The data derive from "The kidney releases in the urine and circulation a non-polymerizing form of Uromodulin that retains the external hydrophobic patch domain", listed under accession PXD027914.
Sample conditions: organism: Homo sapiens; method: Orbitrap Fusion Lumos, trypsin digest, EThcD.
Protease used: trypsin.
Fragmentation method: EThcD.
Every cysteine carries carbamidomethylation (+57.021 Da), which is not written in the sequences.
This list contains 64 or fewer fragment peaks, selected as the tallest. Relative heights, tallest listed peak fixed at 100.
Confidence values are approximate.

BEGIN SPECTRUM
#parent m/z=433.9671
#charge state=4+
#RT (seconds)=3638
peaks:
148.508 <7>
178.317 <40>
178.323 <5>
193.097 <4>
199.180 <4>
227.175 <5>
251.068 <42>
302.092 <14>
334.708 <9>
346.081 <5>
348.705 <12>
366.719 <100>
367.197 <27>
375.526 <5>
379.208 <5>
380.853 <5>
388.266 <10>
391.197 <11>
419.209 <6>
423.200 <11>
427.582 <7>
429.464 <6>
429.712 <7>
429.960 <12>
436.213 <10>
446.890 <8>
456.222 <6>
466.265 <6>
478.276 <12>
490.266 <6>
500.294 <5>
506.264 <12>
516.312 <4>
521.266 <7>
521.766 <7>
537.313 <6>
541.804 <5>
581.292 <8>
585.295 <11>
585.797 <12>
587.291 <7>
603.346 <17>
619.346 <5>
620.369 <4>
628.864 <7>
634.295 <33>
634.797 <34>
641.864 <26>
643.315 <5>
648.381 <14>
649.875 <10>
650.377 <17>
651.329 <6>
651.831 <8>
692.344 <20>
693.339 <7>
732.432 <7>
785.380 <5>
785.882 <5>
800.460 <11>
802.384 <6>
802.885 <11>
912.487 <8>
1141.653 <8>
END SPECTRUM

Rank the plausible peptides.
FEGHVHFLGQDVYGK
Probability: 99%
Other candidates: nothing close

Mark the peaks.
367.20 [y3]; 466.27 [y4]; 581.29 [y5]; 785.38 [z14^2+]; 634.30 [b11^2+]; 423.20 [b11^3+]; 456.22 [b12^3+]; 587.29 [c5]; 436.21 [c7^2+]; 521.27 [c9^2+]; 585.30 [c10^2+]; 692.34 [c12^2+]; 802.38 [c14^2+]; 429.46 [p-H2O^4+]; 429.71 [p-NH3^4+]; 429.96 [p-NH3^4+ isotope]; 521.77 [c9^2+ isotope]; 585.80 [c10^2+ isotope]; 634.80 [b11^2+ isotope]; 785.88 [z14^2+ isotope]